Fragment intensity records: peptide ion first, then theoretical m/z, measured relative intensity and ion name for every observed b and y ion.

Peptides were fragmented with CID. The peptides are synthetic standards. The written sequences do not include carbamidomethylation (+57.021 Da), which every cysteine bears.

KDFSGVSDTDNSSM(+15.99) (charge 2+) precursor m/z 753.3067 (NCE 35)
244.129 20 b(2)
253.085 70 y(2)
340.117 50 y(3)
391.198 70 b(3)
454.160 40 y(4)
478.230 60 b(4)
535.251 30 b(5)
569.187 80 y(5)
634.320 999 b(6)
670.235 210 y(6)
670.784 60 b(13)(2+)
721.352 260 b(7)
785.262 150 y(7)
836.378 200 b(8)
872.294 739 y(8)
937.426 180 b(9)
971.362 30 y(9)
1028.384 100 y(10)
1052.453 130 b(10)
1115.416 100 y(11)
1166.496 200 b(11)
1253.528 200 b(12)
1262.484 30 y(12)
1340.560 260 b(13)

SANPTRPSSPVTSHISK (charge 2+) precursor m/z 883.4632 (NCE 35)
347.229 70 y(3)
471.220 10 b(5)
484.288 90 y(4)
547.783 30 b(11)(2+)
571.320 80 y(5)
598.307 30 b(12)(2+)
627.321 230 b(6)
641.823 50 b(13)(2+)
648.357 20 y(12)(2+)
672.367 140 y(6)
710.352 909 b(14)(2+)
724.374 10 b(7)
747.407 340 y(14)(2+)
766.894 999 b(15)(2+)
771.436 10 y(7)
804.429 160 y(15)(2+)
810.410 719 b(16)(2+)
811.406 160 b(8)
839.947 70 y(16)(2+)
868.489 200 y(8)
898.438 130 b(9)
955.521 30 y(9)
1094.559 230 b(11)
1139.605 260 y(11)
1195.607 240 b(12)
1282.639 360 b(13)
1295.707 20 y(12)
1419.698 160 b(14)
1532.782 30 b(15)

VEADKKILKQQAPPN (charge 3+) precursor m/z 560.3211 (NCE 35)
229.118 130 b(2)
230.114 200 y(2)
300.155 20 b(3)
327.166 539 y(3)
392.732 20 b(7)(2+)
398.203 30 y(4)
415.182 50 b(4)
448.253 10 y(8)(2+)
449.274 20 b(8)(2+)
504.795 30 y(9)(2+)
513.321 60 b(9)(2+)
526.262 20 y(5)
543.277 280 b(5)
568.843 20 y(10)(2+)
577.351 10 b(10)(2+)
632.890 150 y(11)(2+)
641.380 90 b(11)(2+)
654.321 50 y(6)
671.372 50 b(6)
676.898 939 b(12)(2+)
690.404 90 y(12)(2+)
725.922 999 y(13)(2+)
773.951 70 b(14)(2+)
782.416 110 y(7)
784.456 30 b(7)
790.444 160 y(14)(2+)
895.500 20 y(8)
897.540 40 b(8)

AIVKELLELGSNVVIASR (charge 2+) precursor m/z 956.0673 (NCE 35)
333.188 100 y(3)
412.292 20 b(4)
446.272 130 y(4)
541.334 70 b(5)
545.341 110 y(5)
644.409 60 y(6)
654.419 110 b(6)
758.452 100 y(7)
767.503 190 b(7)
814.473 140 y(15)(2+)
825.495 50 b(16)(2+)
845.484 290 y(8)
864.007 90 y(16)(2+)
869.011 20 b(17)(2+)
896.545 220 b(8)
902.505 999 y(9)
920.549 20 y(17)(2+)
1009.629 430 b(9)
1015.589 430 y(10)
1066.651 160 b(10)
1144.632 390 y(11)
1153.683 50 b(11)
1257.716 220 y(12)
1267.726 30 b(12)
1366.794 70 b(13)
1370.800 120 y(13)
1465.862 110 b(14)
1499.843 100 y(14)
1578.947 130 b(15)
1649.984 40 b(16)
1737.016 20 b(17)

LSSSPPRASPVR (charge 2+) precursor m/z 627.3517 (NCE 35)
175.119 11 y(1)
201.123 74 b(2)
274.187 11 y(2)
343.209 21 y(6)(2+)
371.240 126 y(3)
375.187 21 b(4)
391.735 21 y(7)(2+)
440.262 452 y(8)(2+)
442.235 21 b(9)(2+)
458.272 147 y(4)
472.240 21 b(5)
483.778 158 y(9)(2+)
490.762 32 b(10)(2+)
527.294 284 y(10)(2+)
529.309 347 y(5)
540.296 32 b(11)(2+)
569.293 21 b(6)
570.810 179 y(11)(2+)
725.394 168 b(7)
782.463 53 y(7)
796.431 53 b(8)
879.516 84 y(8)
883.463 179 b(9)
966.548 32 y(9)
980.516 21 b(10)
1053.580 32 y(10)
1079.584 999 b(11)

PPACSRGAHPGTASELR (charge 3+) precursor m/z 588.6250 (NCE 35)
175.119 15 y(1)
288.203 388 y(2)
415.722 328 y(8)(2+)
467.719 432 b(9)(2+)
484.251 30 y(9)(2+)
504.278 60 y(4)
513.213 134 b(5)
516.246 239 b(10)(2+)
544.756 75 b(11)(2+)
548.281 30 y(11)(2+)
575.315 75 y(5)
626.331 15 y(12)(2+)
630.799 298 b(13)(2+)
669.314 30 b(6)
674.315 45 b(14)(2+)
676.362 89 y(6)
726.335 15 b(7)
733.384 104 y(7)
738.836 999 b(15)(2+)
749.863 60 y(14)(2+)
785.381 224 y(15)(2+)
795.378 89 b(16)(2+)
797.372 30 b(8)
830.437 283 y(8)
833.908 835 y(16)(2+)
934.431 298 b(9)

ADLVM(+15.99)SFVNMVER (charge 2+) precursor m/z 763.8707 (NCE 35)
300.155 135 b(3)
304.162 237 y(2)
399.224 169 b(4)
403.230 356 y(3)
534.270 254 y(4)
546.259 305 b(5)
564.762 102 y(9)(2+)
614.297 406 y(10)(2+)
633.291 203 b(6)
648.313 898 y(5)
670.839 220 y(11)(2+)
728.352 119 y(12)(2+)
747.382 830 y(6)
780.360 186 b(7)
879.428 440 b(8)
894.450 372 y(7)
981.482 914 y(8)
993.471 152 b(9)
1124.511 237 b(10)
1128.518 999 y(9)
1223.580 220 b(11)
1227.586 85 y(10)
1352.622 203 b(12)

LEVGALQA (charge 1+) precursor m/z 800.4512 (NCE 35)
331.198 60 y(3)
342.202 30 b(3)
402.235 20 y(4)
459.256 70 y(5)
470.261 190 b(5)
558.325 490 y(6)
583.345 769 b(6)
711.404 999 b(7)